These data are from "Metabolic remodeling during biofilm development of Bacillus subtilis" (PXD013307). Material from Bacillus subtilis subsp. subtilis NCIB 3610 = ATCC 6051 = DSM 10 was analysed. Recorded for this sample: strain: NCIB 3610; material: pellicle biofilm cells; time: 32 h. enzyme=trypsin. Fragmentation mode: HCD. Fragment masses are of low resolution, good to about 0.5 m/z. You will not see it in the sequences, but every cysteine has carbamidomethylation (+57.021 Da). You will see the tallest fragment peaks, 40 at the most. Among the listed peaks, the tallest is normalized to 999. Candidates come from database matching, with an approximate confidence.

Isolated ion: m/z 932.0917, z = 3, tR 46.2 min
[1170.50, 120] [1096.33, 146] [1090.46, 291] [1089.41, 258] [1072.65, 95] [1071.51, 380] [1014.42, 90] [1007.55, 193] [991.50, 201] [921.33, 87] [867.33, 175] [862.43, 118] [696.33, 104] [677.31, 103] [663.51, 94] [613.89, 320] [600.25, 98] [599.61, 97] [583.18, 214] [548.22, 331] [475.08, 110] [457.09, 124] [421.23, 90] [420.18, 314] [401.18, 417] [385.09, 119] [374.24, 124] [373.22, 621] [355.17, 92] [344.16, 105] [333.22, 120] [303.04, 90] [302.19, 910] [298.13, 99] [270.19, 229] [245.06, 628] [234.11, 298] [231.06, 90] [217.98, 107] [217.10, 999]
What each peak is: none
Suggested sequence: not identified